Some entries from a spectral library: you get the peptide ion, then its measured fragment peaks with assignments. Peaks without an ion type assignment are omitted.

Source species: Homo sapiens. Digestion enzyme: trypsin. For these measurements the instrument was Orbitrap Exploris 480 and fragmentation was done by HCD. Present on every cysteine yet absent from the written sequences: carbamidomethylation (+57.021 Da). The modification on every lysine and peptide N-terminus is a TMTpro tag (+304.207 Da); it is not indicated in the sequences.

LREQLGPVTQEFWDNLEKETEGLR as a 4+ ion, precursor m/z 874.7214
(120.0805,599) (immonium F)
(155.0813,92) (internal GP)
(159.0914,373) (immonium W)
(173.1280,90) (internal VT-CO)
(175.1187,529) (y1)
(201.1229,89) (internal VT)
(230.1130,94) (internal TQ)
(287.7032,86) (b2^2)
(305.2138,350) (cleaved tag)
(345.2240,294) (y3)
(352.2240,82) (b3^2)
(418.2980,222) (b1)
(501.3053,97) (b6^2)
(549.8323,120) (b7^2)
(575.3128,207) (y5)
(599.3656,363) (b8^2)
(649.8904,250) (b9^2)
(704.3538,154) (y6)
(704.9118,81) (b10-H2O^2)
(713.9190,273) (b10^2)
(746.9169,921) (y10^2)
(778.4403,999) (b11^2)
(804.4299,424) (y11^2)
(814.4709,98) (b4-NH3)
(851.9750,476) (b12^2)
(870.2170,88) (precursor-H2O^4)
(870.4662,240) (precursor-NH3^4)
(870.7163,117) (precursor-NH3^4 isotope)
(897.4680,245) (y12^2)
(931.5182,100) (b18^3)
(944.5804,104) (b5)
(945.0099,105) (b13^2)
(971.0040,224) (y13^2)
(984.5790,122) (b6-NH3)
(1001.6085,100) (b6)
(1002.5274,368) (b14^2)
(1035.5258,84) (y14^2)
(1059.5466,88) (b15^2)
(1150.0830,135) (y16^2)
(1169.7294,99) (a8)
(1197.7245,110) (b8)
(1452.7352,115) (y22-H2O^2)
(1555.8805,77) (b11)
(1607.8524,108) (y11)
Match confidence: 99%

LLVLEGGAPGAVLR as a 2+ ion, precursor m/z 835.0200
(158.0920,122) (y1-NH3)
(175.1185,789) (y1)
(226.1181,148) (internal GAP)
(283.1402,81) (internal GGAP)
(288.2021,129) (y2)
(305.2141,699) (cleaved tag)
(325.1869,139) (internal PGAV)
(390.3027,375) (a1)
(418.2977,999) (b1)
(438.2702,80) (internal PGAVL)
(531.3818,598) (b2)
(595.3555,186) (y6-NH3)
(612.3813,309) (y6)
(630.4496,433) (b3)
(743.5325,217) (b4)
(797.4614,857) (y9)
(872.5751,169) (b5)
(926.5031,333) (y10)
(986.6188,192) (b7)
(1029.6599,69) (a8)
(1039.5868,623) (y11)
(1057.6565,312) (b8)
(1138.6578,436) (y12)
(1251.7440,593) (y13)
Match confidence: 99%

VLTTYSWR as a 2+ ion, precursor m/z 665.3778
(112.0866,69) (immonium R-NH3)
(136.0755,526) (immonium Y)
(158.0922,181) (y1-NH3)
(159.0914,516) (immonium W)
(175.1186,999) (y1)
(305.2139,419) (cleaved tag)
(334.1397,47) (internal TYS-H2O)
(344.1712,239) (y2-NH3)
(352.1497,50) (internal TYS)
(361.1983,153) (y2)
(376.2872,216) (a1)
(404.2819,559) (b1)
(431.2027,196) (y3-NH3)
(448.2286,124) (y3)
(517.3660,300) (b2)
(594.2678,60) (y4-NH3)
(600.4026,73) (b3-H2O)
(611.2908,99) (y4)
(618.4138,210) (b3)
(656.3715,102) (precursor-H2O^2)
(695.3140,51) (y5-NH3)
(701.4506,209) (b4-H2O)
(712.3386,99) (y5)
(719.4609,317) (b4)
(796.3607,45) (y6-NH3)
(813.3861,231) (y6)
(854.5302,55) (a5)
(864.5151,112) (b5-H2O)
(882.5244,169) (b5)
(909.4394,53) (y7-NH3)
(926.4700,497) (y7)
(951.5465,167) (b6-H2O)
(969.5552,236) (b6)
Match confidence: 99%

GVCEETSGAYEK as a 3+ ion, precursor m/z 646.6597
(136.0755,827) (immonium Y)
(216.0976,74) (internal SGA)
(305.2138,314) (cleaved tag)
(362.2354,178) (b1)
(451.3191,999) (y1)
(461.3034,672) (b2)
(562.3505,172) (y2-H2O)
(580.3611,869) (y2)
(593.3388,59) (a3)
(621.3333,531) (b3)
(722.3780,87) (a4)
(743.4249,599) (y3)
(750.3756,713) (b4)
(797.4355,164) (y4-NH3)
(814.4591,123) (y4)
(851.4238,72) (a5)
(871.4826,194) (y5)
(879.4175,457) (b5)
(958.5208,86) (y6)
(980.4666,78) (b6)
(1124.5203,72) (b8)
(1167.5604,62) (a9)
(1195.5574,62) (b9)
Match confidence: 99%